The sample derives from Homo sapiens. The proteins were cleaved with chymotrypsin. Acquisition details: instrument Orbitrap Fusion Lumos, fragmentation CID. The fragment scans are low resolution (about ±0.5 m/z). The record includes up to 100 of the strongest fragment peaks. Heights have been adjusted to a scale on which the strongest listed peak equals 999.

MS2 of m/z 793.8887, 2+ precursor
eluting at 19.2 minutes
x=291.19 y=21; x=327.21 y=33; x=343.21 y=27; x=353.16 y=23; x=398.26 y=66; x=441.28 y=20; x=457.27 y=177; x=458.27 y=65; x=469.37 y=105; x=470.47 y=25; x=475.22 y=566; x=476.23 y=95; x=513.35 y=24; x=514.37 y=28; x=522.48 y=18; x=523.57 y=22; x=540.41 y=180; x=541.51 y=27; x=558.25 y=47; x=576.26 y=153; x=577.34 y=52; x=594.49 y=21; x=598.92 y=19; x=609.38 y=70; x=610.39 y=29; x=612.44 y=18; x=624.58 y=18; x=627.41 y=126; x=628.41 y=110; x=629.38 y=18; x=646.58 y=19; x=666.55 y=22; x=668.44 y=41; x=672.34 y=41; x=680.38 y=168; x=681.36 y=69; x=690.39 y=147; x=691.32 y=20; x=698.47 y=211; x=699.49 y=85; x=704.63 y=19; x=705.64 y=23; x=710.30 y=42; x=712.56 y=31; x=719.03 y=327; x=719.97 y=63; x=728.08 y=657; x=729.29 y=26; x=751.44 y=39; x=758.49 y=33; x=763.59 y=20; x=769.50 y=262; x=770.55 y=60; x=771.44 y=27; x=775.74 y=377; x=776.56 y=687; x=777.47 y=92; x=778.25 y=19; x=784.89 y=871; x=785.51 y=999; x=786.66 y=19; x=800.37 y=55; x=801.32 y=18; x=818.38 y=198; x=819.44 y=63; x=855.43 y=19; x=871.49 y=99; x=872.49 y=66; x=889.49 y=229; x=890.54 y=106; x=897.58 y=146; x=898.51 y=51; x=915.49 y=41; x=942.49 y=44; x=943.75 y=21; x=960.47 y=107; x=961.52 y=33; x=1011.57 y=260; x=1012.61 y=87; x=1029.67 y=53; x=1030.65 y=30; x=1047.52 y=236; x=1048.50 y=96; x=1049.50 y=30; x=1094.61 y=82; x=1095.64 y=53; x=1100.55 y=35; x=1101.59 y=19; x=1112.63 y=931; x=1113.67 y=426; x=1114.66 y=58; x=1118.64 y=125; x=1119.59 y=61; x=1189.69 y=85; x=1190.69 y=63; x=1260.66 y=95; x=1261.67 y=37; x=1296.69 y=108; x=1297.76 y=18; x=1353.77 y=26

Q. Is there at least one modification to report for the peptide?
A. No, none to report.

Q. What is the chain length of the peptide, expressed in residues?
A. It contains 18 residues.

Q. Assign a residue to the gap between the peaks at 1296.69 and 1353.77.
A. Here the gap is 57.08, a match for glycine (G) with its residue mass of 57.02.

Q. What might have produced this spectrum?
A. AALAAAASAAQNTPSGTN (prob. 0.99)

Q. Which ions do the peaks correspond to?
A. b13 1112.63, parent-18^2 784.89, y5 475.22, b13 13C 1113.67, b10 769.50, b12 1011.57, y11 1047.52, y9 889.49, b9 698.47, y8 818.38, b7 540.41, y5-18 457.27, b9-18 680.38, y6 576.26, y7 690.39, b11 897.58, b8 627.41, y12 1118.64, b15 1296.69, y10 960.47, y9 13C 890.54, b6 469.37, y9-18 871.49, y11 13C 1048.50, y5 13C 476.23, y14 1260.66, b12 13C 1012.61, y13 1189.69, b9 13C 699.49, b13-18 1094.61, b8-18 609.38, b9-18 13C 681.36, b5 398.26, y8 13C 819.44, y13 13C 1190.69, y12 13C 1119.59, b10 13C 770.55, y8-18 800.37, y6 13C 577.34, b11 13C 898.51, y6-18 558.25, y10-18 942.49, y7-18 672.34, b10-18 751.44, y14 13C 1261.67, y12-18 1100.55, b4 327.21, y10 13C 961.52, b7 13C 541.51, b16 1353.77, b6 13C 470.47, y3 291.19, a6 441.28, y7 13C 691.32, b15 13C 1297.76

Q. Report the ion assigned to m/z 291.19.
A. m/z 291.19 is labelled y3, which refers to the last 3 residues (GTN), charge 1+.

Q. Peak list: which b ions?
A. b4, b5, b6, b7, b8, b9, b10, b11, b12, b13, b15 and b16.

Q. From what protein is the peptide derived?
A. CUGBP Elav-like family member 1 (CELF1, Q92879), residues 265 to 282.

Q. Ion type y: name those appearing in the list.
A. y3, y5, y6, y7, y8, y9, y10, y11, y12, y13 and y14.